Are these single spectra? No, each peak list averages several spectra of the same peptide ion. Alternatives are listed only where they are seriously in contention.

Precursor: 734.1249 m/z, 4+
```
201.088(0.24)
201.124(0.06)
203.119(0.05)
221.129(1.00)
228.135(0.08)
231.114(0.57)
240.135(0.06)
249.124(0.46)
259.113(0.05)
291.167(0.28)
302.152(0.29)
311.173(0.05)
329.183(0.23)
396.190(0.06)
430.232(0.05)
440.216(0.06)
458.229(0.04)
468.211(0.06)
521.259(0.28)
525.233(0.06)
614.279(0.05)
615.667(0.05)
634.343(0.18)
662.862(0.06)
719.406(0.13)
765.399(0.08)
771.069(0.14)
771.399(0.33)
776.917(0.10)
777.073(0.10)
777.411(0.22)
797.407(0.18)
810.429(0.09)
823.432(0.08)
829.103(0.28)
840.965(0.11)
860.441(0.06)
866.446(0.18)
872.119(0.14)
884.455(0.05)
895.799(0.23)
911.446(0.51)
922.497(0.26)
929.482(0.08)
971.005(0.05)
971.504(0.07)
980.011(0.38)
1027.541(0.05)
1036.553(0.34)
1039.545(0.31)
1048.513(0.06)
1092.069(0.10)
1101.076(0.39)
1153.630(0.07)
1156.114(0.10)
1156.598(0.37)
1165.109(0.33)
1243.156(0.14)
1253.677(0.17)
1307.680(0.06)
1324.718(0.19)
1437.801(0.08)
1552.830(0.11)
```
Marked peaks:
ion	m/z
y3 +SGK	291.167
y5 +TE	521.259
y6 +I	634.343
y7 +Y	797.407
y8 +N	911.446
y9 +K	1039.545
y11 +TL	1253.677
y12 +A	1324.718
y12++	662.862
y13 +I	1437.801
y13++	719.406
y14 +D	1552.830
y14++	776.917
y15++ +K	840.965
y16++ +Y	922.497
y17++ +D	980.011
y18++ +I	1036.553
y19++ +E	1101.076
y20++ +Q	1165.109
y20+++	777.073
y22++ +GV	1243.156
y22+++	829.103
y23++ +E	1307.680
y23+++	872.119
y24+++ +A	895.799
y25+++ +T	929.482
b2 +FT	249.124
y17-H2O++	971.005
y17-NH3++	971.504
y18-H2O++	1027.541
y19-H2O++	1092.069
y20-NH3++	1156.598
b2-H2O	231.114
b3-H2O	302.152
a2	221.129
internal AE	201.088
internal VQ	228.135
y20+++ M+1	777.411
What it could be:
1. FTAEGVQEIDYKDIATLKNYITESGK (prob. 99%)
Mods: none | Molecular formula: C131H205N31O45 | Monoisotopic mass: 2932.4706 Da | Bonds covered: 20 of 25 | Protein match: Small ribosomal subunit protein bS18 (rpsR, P0A7T7) | Organism: Escherichia coli

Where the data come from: Source organism: Escherichia coli. Note that fragmentation was by HCD.